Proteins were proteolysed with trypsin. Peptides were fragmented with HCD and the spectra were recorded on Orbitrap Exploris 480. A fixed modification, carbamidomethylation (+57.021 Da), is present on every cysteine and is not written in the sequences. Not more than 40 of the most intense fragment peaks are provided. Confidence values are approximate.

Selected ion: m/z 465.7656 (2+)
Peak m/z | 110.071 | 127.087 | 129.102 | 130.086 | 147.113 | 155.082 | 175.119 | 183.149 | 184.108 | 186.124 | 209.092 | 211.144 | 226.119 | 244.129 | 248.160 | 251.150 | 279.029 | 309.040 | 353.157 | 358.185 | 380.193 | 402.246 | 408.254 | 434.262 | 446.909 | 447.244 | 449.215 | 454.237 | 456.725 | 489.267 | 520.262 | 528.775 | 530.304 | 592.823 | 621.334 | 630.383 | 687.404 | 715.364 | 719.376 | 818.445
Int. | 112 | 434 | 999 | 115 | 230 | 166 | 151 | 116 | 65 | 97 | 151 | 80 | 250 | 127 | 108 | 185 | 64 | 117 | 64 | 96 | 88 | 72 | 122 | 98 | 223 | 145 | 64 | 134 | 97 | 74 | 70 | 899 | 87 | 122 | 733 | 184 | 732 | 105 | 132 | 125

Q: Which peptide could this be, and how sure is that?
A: DKGPVSVTK (0.99)

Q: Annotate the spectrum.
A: 129.10 [y1-H2O] | 130.09 [y1-NH3] | 147.11 [y1] | 226.12 [b2-H2O] | 244.13 [b2] | 248.16 [y2] | 380.19 [b4-H2O] | 408.25 [y8^2] | 434.26 [y4] | 630.38 [y6] | 687.40 [y7]

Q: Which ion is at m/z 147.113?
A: The peak at m/z 147.113 is y1: the last residue (K), charge 1+.

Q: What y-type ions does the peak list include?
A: y1, y2, y4, y6, y7 and y8.

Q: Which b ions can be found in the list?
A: b2.

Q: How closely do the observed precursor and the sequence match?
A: The calculated m/z is 465.7664, so the error is -1.7 ppm.